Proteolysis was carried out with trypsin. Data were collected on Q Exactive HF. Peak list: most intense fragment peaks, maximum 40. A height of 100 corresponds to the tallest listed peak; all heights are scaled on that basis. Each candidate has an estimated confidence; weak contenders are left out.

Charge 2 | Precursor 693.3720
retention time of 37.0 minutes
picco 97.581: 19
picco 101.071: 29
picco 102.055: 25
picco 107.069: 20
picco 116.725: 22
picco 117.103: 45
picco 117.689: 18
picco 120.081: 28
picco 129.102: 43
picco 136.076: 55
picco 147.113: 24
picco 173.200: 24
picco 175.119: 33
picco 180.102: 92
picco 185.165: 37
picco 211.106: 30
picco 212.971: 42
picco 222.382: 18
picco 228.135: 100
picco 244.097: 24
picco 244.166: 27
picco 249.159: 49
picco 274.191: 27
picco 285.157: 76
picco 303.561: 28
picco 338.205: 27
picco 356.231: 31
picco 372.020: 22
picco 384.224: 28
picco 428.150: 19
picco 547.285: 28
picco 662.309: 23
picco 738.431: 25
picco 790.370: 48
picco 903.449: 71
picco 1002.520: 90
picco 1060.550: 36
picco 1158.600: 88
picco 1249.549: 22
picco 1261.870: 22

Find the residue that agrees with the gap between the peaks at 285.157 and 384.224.
The match is valine (V): gap 99.067, residue mass 99.068.

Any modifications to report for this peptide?
No, there is none to report.

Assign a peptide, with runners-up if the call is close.
VQGVVLQDGSEVR
Confidence in the match: almost certain

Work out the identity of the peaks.
101.071: immonium Q
102.055: immonium E
175.119: y1
211.106: b2-17
228.135: b2
274.191: y2
285.157: b3
356.231: a4
384.224: b4
547.285: y5
662.309: y6
790.370: y7
903.449: y8
1002.520: y9
1158.600: y11

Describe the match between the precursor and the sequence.
Calculated m/z 693.3728 implies an error of -1.2 ppm.

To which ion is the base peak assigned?
The m/z 228.135 peak is b2, meaning the first 2 residues (VQ), charge 1+.

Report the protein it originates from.
Pyridine nucleotide-disulfide oxidoreductase domain-containing protein 2 (PYROXD2, Q3MHH6), residues 322 to 334.

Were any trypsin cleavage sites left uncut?
Missed sites: 0.